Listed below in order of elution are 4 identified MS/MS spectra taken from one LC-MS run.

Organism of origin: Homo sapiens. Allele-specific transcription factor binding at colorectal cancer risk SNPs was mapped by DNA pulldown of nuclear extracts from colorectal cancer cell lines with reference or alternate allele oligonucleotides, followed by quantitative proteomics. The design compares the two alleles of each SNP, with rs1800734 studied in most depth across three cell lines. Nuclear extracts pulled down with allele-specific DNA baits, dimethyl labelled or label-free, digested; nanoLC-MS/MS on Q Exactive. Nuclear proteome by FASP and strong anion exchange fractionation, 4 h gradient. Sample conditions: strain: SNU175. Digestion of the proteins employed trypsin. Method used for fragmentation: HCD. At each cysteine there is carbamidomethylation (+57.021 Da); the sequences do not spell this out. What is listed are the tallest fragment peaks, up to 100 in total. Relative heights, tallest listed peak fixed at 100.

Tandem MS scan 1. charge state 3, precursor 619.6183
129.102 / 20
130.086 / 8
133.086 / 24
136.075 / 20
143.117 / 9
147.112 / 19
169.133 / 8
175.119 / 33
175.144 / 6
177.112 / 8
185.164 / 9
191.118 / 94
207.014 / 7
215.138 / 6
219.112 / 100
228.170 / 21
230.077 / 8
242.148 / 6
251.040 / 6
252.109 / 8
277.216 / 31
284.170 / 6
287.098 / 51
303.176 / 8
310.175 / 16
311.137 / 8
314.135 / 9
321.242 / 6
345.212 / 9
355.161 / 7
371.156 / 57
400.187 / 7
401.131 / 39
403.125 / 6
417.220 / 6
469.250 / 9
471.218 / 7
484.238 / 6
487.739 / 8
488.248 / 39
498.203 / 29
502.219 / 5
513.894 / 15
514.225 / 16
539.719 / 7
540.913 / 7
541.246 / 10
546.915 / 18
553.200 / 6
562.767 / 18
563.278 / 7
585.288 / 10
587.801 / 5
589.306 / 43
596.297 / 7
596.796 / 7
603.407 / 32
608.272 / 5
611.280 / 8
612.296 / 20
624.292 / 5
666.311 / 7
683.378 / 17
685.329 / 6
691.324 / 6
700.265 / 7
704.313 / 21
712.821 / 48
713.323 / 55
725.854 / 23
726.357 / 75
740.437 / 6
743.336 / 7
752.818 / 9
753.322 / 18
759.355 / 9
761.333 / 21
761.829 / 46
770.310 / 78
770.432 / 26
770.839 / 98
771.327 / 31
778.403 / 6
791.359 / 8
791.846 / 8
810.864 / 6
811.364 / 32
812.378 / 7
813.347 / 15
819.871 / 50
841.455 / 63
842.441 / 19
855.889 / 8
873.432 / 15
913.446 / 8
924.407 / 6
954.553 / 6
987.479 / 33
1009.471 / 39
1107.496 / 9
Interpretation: FAVN[Deamidated]GENHNFHTANQR [high, 90%] or FAVNGEN[Deamidated]HNFHTANQR [very low, 5%]
Chemical formula: C79H113N27O26
Calculated mass: 1855.8350 Da
Error: -1.0 ppm
Marked peaks, taking the likeliest candidate:
y1+ 175.119
a2+ 191.118
b2+ 219.112
y2+ 303.176
y3-NH3+ 400.187
y3+ 417.220
y4+ 488.248
y13+++ 513.894
y13+++ M+1 514.225
y14+++ 546.915
y9++ 562.767
y5+ 589.306
y10-NH3++ 611.280
y12-NH3++ 704.313
y12++ 712.821
y12++ M+1 713.323
y6+ 726.357
y13-H2O++ 761.333
y13-NH3++ 761.829
y14-H2O++ 810.864
y14-NH3++ 811.364
y14++ 819.871
y7+ 873.432
y8+ 987.479
y9-NH3+ 1107.496

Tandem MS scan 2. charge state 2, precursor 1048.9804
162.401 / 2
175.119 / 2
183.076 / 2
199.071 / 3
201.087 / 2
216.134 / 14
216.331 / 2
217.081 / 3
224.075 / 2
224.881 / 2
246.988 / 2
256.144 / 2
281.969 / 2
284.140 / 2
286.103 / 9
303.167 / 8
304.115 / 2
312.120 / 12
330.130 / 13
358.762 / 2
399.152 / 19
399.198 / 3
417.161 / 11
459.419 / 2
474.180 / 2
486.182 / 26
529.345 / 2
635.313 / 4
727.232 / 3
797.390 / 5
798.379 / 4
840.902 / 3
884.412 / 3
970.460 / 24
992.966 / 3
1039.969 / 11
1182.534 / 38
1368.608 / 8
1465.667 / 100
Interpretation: [Acetyl]-ASESSKPWPDATYGTGSASR [very high, 99%]
Chemical formula: C89H133N25O34
Calculated mass: 2095.9447 Da
Error: +0.7 ppm
Marked peaks:
y1+ 175.119
b2-H2O+ 183.076
internal-SE-H2O 199.071
b2+ 201.087
internal-SK 216.134
internal-SE 217.081
internal-PW-CO 256.144
internal-PW 284.140
internal-SES-H2O 286.103
internal-SSK 303.167
internal-SES 304.115
b3-H2O+ 312.120
b3+ 330.130
b4-H2O+ 399.152
b4+ 417.161
b5-H2O+ 486.182
y7+ 635.313
y15++ 797.390
y8+ 798.379
y16++ 840.902
y17++ 884.412
y10+ 970.460
p-H2O++ 1039.969
y12+ 1182.534
y13+ 1368.608
y14+ 1465.667

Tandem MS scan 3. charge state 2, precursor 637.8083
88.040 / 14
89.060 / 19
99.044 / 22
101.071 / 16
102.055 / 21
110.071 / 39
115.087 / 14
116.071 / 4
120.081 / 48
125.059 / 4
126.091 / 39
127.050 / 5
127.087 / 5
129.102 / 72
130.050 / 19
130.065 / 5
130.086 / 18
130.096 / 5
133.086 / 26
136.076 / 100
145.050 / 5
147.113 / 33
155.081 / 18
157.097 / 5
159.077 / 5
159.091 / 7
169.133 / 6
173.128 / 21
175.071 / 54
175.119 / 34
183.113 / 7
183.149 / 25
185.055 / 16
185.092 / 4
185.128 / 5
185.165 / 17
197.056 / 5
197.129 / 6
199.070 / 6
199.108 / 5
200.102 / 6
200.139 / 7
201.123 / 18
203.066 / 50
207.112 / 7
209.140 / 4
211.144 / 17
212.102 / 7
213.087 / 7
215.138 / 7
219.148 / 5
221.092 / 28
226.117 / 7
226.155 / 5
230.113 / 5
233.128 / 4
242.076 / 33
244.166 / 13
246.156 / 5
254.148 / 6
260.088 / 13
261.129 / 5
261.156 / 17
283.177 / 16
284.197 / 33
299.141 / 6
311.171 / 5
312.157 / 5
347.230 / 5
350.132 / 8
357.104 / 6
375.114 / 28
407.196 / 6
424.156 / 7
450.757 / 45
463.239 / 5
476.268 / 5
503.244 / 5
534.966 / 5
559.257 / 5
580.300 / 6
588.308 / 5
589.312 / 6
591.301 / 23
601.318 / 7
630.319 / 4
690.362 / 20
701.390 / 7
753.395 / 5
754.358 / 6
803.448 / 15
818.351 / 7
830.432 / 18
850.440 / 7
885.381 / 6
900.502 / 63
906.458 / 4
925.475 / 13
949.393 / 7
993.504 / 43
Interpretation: DSGDPLVDESLK [very high, 99%]
Chemical formula: C53H87N13O23
Calculated mass: 1273.6038 Da
Error: -1.4 ppm
Marked peaks:
a1+ 88.040
imm. E 102.055
y1-H2O+ 129.102
y1-NH3+ 130.086
y1+ 147.113
a2+ 175.071
b2-H2O+ 185.055
b2+ 203.066
b3-H2O+ 242.076
b3+ 260.088
y3+ 347.230
b4-H2O+ 357.104
b4+ 375.114
y8++ 450.757
y4+ 476.268
y11++ 580.300
y5+ 591.301
y6+ 690.362
y7+ 803.448
y8+ 900.502

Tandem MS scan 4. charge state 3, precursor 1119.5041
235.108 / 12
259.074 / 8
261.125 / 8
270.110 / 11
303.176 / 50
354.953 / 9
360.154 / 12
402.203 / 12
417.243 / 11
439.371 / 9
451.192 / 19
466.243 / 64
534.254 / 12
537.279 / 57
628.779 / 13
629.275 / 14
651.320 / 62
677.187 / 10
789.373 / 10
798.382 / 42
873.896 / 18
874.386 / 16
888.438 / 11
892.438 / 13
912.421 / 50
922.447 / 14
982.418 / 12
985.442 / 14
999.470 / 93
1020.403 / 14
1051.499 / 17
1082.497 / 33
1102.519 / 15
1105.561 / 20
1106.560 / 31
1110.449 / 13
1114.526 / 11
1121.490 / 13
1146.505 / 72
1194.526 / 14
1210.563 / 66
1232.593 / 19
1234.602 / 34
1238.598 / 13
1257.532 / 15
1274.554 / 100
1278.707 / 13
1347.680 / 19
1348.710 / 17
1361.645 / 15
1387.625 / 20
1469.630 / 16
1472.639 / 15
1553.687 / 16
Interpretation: AYIGEKPYEWNDSGPDFIQM[Oxidation]SNFNAYQR [very high, 99%]
Chemical formula: C151H210N38O48S
Calculated mass: 3355.4880 Da
Error: +0.7 ppm
Marked peaks:
b2+ 235.108
internal-PY 261.125
internal-GPD 270.110
y2+ 303.176
internal-PDF 360.154
y3+ 466.243
b5+ 534.254
y4+ 537.279
y10-H2O++ 628.779
y10-NH3++ 629.275
y5+ 651.320
y6+ 798.382
y14++ 873.896
y7+ 912.421
y8-NH3+ 982.418
b17++ 985.442
y8+ 999.470
b9+ 1051.499
y9-CH4SO+ 1082.497
y9+ 1146.505
y10-CH4SO+ 1210.563
y10-NH3+ 1257.532
y10+ 1274.554
y11+ 1387.625
b13+ 1553.687